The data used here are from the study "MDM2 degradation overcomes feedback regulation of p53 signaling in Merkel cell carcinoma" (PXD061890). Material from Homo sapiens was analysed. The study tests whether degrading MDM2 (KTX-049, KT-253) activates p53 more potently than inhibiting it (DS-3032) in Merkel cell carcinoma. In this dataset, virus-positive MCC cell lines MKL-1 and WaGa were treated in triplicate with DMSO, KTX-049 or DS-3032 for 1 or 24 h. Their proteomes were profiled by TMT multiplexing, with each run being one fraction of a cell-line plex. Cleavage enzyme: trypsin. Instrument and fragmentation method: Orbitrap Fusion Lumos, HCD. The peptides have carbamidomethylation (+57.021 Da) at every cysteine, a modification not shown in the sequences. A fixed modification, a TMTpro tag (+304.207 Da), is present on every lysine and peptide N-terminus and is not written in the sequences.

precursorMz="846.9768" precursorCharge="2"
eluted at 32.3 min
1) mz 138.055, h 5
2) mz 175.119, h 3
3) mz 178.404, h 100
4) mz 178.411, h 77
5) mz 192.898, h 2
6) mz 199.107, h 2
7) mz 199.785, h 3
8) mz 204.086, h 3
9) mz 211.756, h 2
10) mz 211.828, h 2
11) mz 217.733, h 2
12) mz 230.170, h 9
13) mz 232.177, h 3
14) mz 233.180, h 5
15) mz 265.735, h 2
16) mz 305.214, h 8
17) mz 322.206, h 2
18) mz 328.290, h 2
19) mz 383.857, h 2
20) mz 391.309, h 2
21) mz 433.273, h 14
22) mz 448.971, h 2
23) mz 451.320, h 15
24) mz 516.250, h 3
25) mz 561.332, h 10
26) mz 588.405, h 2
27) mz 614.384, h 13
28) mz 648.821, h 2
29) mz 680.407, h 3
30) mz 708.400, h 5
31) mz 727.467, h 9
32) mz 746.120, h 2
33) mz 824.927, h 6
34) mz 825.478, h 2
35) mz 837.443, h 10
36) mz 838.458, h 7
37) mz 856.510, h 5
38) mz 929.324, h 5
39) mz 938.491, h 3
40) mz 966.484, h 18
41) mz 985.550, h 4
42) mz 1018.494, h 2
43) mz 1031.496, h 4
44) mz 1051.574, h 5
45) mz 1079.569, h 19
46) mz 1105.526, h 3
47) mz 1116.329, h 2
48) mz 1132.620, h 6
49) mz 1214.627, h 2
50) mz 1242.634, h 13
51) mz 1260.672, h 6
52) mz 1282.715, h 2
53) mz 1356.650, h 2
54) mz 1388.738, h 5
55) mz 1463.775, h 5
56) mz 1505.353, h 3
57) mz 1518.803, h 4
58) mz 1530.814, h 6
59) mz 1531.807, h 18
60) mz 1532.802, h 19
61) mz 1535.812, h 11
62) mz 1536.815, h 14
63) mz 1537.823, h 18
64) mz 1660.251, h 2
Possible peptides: {"QQFEELYK": "99%"}
Modifications: only the fixed ones | Elemental formula: C66[13C]14H123N13[15N]4O22 | Monoisotopic mass: 1691.9380 Da | Matched intensity: 32% | Backbone bonds with an ion: 7 of 7 | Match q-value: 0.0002 | From protein: Nucleoporin NUP188 (NUP188, Q5SRE5)
Assigned peaks:
  1079.57 b(6)
  966.48 b(5)
  451.32 y(1)
  433.27 b(1)
  614.38 y(2)
  1242.63 b(7)
  837.44 b(4)
  561.33 b(2)
  727.47 y(3)
  305.21 cleaved tag
  838.46 prec-NH3^2
  1260.67 y(7)
  1132.62 y(6)
  856.51 y(4)
  708.40 b(3)
  1051.57 a(6)
  985.55 y(5)
  680.41 a(3)
  938.49 a(5)